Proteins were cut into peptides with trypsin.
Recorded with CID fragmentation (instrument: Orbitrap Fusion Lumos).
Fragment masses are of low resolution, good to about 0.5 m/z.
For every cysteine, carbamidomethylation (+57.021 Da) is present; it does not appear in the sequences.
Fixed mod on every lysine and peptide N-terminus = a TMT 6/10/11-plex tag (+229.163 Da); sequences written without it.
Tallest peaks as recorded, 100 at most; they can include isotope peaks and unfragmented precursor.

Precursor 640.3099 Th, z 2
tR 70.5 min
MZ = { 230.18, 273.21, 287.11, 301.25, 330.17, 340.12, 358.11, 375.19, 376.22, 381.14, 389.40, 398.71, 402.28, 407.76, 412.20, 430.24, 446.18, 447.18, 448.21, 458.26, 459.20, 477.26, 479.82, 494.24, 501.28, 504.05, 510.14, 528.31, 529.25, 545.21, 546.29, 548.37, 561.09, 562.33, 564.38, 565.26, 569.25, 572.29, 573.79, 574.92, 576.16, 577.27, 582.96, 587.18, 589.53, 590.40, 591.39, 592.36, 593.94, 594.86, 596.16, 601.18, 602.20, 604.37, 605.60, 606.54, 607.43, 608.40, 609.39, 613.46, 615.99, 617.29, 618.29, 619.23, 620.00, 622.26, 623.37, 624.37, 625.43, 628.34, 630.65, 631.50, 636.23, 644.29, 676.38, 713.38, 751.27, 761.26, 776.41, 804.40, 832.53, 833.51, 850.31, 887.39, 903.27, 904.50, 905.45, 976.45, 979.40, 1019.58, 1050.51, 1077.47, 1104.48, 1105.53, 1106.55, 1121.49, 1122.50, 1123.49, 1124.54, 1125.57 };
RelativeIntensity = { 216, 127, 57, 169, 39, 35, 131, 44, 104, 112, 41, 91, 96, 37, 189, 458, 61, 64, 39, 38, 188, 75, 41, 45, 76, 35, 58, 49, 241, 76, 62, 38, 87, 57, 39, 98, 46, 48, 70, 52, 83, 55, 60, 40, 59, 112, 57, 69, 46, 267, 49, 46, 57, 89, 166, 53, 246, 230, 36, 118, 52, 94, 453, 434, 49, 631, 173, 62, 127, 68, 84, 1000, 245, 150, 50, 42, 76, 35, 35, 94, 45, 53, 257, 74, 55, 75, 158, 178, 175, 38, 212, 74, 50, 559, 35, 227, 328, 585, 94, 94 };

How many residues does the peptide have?
Its length is 9 residues.

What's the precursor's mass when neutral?
In daltons, 1278.605, from (m/z − 1.00728) × 2.

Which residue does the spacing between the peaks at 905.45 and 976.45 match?
It works out to 71.00, which fits alanine (A) (residue mass 71.04).

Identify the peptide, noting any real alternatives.
1. AEVDCTAER, probability 99%

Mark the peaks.
375.19 = y3 +AER, 636.23 = y5 +CT, 751.27 = y6 +D, 376.22 = y6++, 850.31 = y7 +V, 979.40 = y8 +E, 301.25 = b1 +A, 430.24 = b2 +E, 529.25 = b3 +V, 644.29 = b4 +D, 804.40 = b5 +C, 905.45 = b6 +T, 976.45 = b7 +A, 1105.53 = b8 +E, 287.11 = y2-NH3, 358.11 = y3-NH3, 458.26 = y4-H2O, 459.20 = y4-NH3, 412.20 = b2-H2O, 887.39 = b6-H2O, 273.21 = a1, 402.28 = a2, 501.28 = a3, 776.41 = a5, 1077.47 = a8, 631.50 = precursor-H2O++, 1106.55 = b8 isotope

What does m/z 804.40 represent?
The peak at m/z 804.40 is assigned to b5, which represents the first 5 residues (AEVDC), charge 1+.

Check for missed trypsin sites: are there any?
Zero.